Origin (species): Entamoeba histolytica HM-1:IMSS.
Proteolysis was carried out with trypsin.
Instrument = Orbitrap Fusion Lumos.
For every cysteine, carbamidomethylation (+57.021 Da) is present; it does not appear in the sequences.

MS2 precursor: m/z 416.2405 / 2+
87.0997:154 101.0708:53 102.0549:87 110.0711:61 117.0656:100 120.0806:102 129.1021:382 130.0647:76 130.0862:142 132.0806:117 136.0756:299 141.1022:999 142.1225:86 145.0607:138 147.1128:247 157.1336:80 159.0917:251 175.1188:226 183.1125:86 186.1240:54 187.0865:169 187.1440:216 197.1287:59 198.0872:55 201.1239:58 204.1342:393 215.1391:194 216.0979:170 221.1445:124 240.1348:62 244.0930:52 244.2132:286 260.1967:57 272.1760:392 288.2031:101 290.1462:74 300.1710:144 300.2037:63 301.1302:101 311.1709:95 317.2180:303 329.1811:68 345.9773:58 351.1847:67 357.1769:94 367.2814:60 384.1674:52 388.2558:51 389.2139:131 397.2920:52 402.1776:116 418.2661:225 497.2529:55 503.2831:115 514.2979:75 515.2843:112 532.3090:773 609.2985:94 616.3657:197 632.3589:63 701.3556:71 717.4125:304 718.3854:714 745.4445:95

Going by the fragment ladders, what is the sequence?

Precursor m/z = 416.2405, charge = 2+, neutral mass = 830.466 Da.

y-ion series, C-terminus onward, starting at 19.018 (water plus a proton):
y1 147.1128: +128.0950 = K
y2 204.1342: +57.0214 = G
y3 317.2180: +113.0838 = L/I
y4 418.2661: +101.0481 = T
y5 532.3090: +114.0429 = N
y6 718.3854: +186.0764 = W
Step from the final y ion to the whole peptide (MH+): 113.09 = L/I

The match is the peptide LWNTLGK. Its calculated mass is 830.465 Da. Caveat: nothing in these steps tells L from I.

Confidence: high, 99%
Ion assignments:
y5: 532.3090
y6: 718.3854
y2: 204.1342
a2: 272.1760
y1-H2O: 129.1021
y3: 317.2180
imm W: 159.0917
y1: 147.1128
y4: 418.2661
b2: 300.1710
y1-NH3: 130.0862
WNT internal: 402.1776
y5-NH3: 515.2843
NTL-H2O internal: 311.1709
y5-H2O: 514.2979
y6-NH3: 701.3556
NTL internal: 329.1811
y6-NH3²⁺: 351.1847
y4-NH3²⁺: 201.1239
b4-H2O: 497.2529
y2-H2O: 186.1240
WNT-H2O internal: 384.1674